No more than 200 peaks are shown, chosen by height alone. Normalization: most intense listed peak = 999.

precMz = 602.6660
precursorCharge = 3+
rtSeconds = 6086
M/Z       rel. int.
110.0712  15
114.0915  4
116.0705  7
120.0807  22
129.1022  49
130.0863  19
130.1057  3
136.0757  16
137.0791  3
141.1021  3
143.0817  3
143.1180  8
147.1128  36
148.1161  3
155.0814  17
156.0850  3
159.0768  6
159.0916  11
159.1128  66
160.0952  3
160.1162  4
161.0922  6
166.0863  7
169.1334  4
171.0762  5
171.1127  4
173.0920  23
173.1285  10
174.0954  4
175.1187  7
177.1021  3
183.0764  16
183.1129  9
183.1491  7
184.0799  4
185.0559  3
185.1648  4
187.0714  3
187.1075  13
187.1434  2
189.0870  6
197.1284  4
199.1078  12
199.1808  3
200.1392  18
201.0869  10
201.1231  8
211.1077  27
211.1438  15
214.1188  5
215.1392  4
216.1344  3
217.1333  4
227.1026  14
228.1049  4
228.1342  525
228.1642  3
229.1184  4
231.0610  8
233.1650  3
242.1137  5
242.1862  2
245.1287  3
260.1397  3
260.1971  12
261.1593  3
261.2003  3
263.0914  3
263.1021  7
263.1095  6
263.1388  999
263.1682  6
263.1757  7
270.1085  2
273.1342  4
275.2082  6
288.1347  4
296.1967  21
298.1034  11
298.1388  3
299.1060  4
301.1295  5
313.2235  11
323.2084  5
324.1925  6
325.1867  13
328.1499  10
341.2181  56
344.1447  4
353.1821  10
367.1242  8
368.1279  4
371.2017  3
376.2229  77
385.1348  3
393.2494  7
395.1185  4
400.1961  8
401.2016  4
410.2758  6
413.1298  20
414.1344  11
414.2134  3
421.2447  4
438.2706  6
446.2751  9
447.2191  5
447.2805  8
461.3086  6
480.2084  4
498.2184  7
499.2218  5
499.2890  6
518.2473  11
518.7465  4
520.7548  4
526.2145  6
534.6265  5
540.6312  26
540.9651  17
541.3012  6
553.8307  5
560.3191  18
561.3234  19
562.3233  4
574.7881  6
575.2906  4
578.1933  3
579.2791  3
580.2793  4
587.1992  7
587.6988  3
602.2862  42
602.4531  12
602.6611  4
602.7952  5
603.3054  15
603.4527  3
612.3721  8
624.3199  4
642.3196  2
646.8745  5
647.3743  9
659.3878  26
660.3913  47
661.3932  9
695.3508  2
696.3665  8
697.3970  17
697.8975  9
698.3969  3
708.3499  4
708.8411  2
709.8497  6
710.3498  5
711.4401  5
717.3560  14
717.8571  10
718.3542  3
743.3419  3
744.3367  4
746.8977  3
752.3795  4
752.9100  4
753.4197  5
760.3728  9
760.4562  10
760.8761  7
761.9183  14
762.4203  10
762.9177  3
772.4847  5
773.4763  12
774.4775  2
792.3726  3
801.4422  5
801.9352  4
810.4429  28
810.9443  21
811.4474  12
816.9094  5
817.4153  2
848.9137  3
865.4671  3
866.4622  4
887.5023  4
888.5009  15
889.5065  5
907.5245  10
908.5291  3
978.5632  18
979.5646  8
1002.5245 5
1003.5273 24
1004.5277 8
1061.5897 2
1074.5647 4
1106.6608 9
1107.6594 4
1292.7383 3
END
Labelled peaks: 147.11 y1 | 647.37 y5 | 324.19 y5++ | 760.46 y6 | 907.52 y7 | 978.56 y8 | 1106.66 y9 | 553.83 y9++ | 1292.74 y10 | 646.87 y10++ | 697.40 y11++ | 761.92 y12++ | 810.44 y13++ | 540.63 y13+++ | 187.11 b2 | 129.10 y1-H2O | 130.09 y1-NH3 | 752.91 y12-H2O++ | 801.44 y13-H2O++ | 159.11 a2 | 602.66 precursor+++ | 120.08 imm. F | 159.09 imm. W | 130.11 y1-H2O isotope | 148.12 y1 isotope | 160.10 imm. W isotope | 160.12 a2 isotope | 540.97 y13+++ isotope | 541.30 y13+++ 2nd isotope | 697.90 y11++ isotope | 698.40 y11++ 2nd isotope | 762.42 y12++ isotope | 762.92 y12++ 2nd isotope | 810.94 y13++ isotope | 811.45 y13++ 2nd isotope | 908.53 y7 isotope | 979.56 y8 isotope | 1107.66 y9 isotope
Peptide candidates: {"SVPETWKAFLESVK(+57.02)K": "20%", "SVPETWKAFLE(+57.02)SVKK": "15%"}
The fragments leave the site open.
Precursor neutral mass: 1804.976 Da

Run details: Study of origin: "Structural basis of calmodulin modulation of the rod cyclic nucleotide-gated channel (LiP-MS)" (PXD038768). Sample from Bos taurus. Experimental condition: material: rod outer segment membranes. Protease: trypsin. Precursors were fragmented using HCD; instrument: Orbitrap Exploris 480.